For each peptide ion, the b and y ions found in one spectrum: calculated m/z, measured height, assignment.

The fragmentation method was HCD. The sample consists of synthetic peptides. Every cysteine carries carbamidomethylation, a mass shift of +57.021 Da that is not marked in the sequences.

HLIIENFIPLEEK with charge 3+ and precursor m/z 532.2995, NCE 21
147.113[7] <y1>
251.150[7] <b2>
276.155[15] <y2>
303.684[20] <b5 2+>
308.171[162] <y5 2+>
360.706[40] <b6 2+>
364.234[11] <b3>
364.713[33] <y6 2+>
405.198[9] <y3>
434.240[137] <b7 2+>
438.247[6] <y7 2+>
477.318[38] <b4>
490.782[40] <b8 2+>
495.269[9] <y8 2+>
518.282[12] <y4>
606.361[43] <b5>
615.335[999] <y5>
616.332[240] <y10 2+>
720.404[287] <b6>
728.419[94] <y6>
729.416[25] <y12 2+>
867.472[468] <b7>
875.487[21] <y7>
980.556[42] <b8>
989.530[9] <y8>

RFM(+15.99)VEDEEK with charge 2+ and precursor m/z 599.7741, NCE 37
147.113[999] <y1>
275.644[8] <b4 2+>
276.155[435] <y2>
304.177[67] <b2>
340.165[22] <b5 2+>
397.679[17] <b6 2+>
405.198[176] <y3>
451.212[152] <b3>
520.225[132] <y4>
550.281[203] <b4>
649.268[50] <y5>
679.323[188] <b5>
748.336[52] <y6>
794.350[650] <b6>
923.393[356] <b7>
1042.440[8] <y8>
1052.435[140] <b8>

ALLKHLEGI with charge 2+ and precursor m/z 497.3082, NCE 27
132.102[185] <y1>
185.128[703] <b2>
189.123[465] <y2>
282.187[20] <b5 2+>
298.213[97] <b3>
318.166[103] <y3>
338.729[83] <b6 2+>
348.706[24] <y6 2+>
403.250[775] <b7 2+>
405.248[711] <y7 2+>
426.307[38] <b4>
431.250[53] <y4>
431.761[439] <b8 2+>
461.790[457] <y8 2+>
563.366[196] <b5>
568.309[317] <y5>
676.450[366] <b6>
696.404[549] <y6>
805.493[360] <b7>
809.488[999] <y7>
862.515[139] <b8>
922.572[39] <y8>

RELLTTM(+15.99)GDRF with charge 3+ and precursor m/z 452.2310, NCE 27
166.086[156] <y1>
286.151[65] <b2>
307.187[64] <b5 2+>
321.139[125] <y5 2+>
322.187[97] <y2>
371.663[193] <y6 2+>
399.235[563] <b3>
431.229[215] <b7 2+>
437.214[68] <y3>
494.236[999] <y4>
512.319[769] <b4>
613.367[396] <b5>
641.271[740] <y5>
714.414[149] <b6>
742.319[287] <y6>
843.367[82] <y7>

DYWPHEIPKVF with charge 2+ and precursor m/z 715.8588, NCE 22
166.086[181] <y1>
265.155[190] <y2>
279.098[91] <b2>
393.250[19] <y3>
435.248[58] <y7 2+>
465.177[168] <b3>
483.774[372] <y8 2+>
490.302[371] <y4>
562.230[29] <b4>
576.814[252] <y9 2+>
583.785[149] <b9 2+>
603.386[61] <y5>
633.319[999] <b10 2+>
658.345[180] <y10 2+>
699.289[43] <b5>
732.429[41] <y6>
828.331[69] <b6>
869.488[55] <y7>
941.415[414] <b7>
966.541[460] <y8>
1152.620[35] <y9>
1166.563[117] <b9>

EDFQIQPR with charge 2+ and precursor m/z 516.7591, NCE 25
175.119[42] <y1>
245.077[226] <b2>
272.172[999] <y2>
321.190[70] <y5 2+>
392.145[56] <b3>
394.724[277] <y6 2+>
400.230[911] <y3>
452.238[8] <y7 2+>
513.314[896] <y4>
520.204[136] <b4>
633.288[85] <b5>
641.373[392] <y5>
761.346[46] <b6>
788.441[260] <y6>
903.468[46] <y7>

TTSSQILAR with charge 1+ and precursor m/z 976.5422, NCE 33
175.119[999] <y1>
203.103[75] <b2>
246.156[137] <y2>
359.240[157] <y3>
377.167[60] <b4>
472.324[132] <y4>
505.225[529] <b5>
600.383[60] <y5>
618.309[439] <b6>
687.415[112] <y6>
731.393[116] <b7>
774.447[82] <y7>
802.430[77] <b8>
875.495[77] <y8>